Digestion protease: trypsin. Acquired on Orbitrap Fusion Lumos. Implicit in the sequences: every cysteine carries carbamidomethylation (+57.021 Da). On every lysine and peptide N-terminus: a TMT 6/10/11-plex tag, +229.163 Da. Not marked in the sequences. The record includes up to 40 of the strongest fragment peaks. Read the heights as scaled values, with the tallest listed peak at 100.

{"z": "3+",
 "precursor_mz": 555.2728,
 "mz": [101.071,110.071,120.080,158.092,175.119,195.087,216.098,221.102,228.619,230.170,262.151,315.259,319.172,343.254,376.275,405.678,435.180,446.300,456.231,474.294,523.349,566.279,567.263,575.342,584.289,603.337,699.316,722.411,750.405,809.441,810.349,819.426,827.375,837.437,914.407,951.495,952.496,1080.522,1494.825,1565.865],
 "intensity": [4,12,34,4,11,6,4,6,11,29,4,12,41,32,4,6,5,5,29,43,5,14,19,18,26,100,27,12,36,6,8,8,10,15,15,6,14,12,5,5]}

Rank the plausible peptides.
IMEFSQDQHGSR
Confidence: 99%

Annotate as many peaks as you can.
101.07 immonium Q | 110.07 immonium H | 120.08 immonium F | 158.09 y1-NH3 | 175.12 y1 | 195.09 HG internal | 216.10 SQ internal | 228.62 y4²⁺ | 230.17 cleaved tag | 262.15 y2 | 315.26 a1 | 319.17 y3 | 343.25 b1 | 405.68 y7-NH3²⁺ | 446.30 a2 | 456.23 y4 | 474.29 b2 | 566.28 y5-H2O | 567.26 y5-NH3 | 575.34 a3 | 584.29 y5 | 603.34 b3 | 699.32 y6 | 722.41 a4 | 750.41 b4 | 809.44 a5 | 810.35 y7-NH3 | 819.43 b5-H2O | 827.38 y7 | 837.44 b5 | 914.41 y8 | 1080.52 b7

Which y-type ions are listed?
y1, y2, y3, y4, y5, y6, y7 and y8.

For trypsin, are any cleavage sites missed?
No site was missed.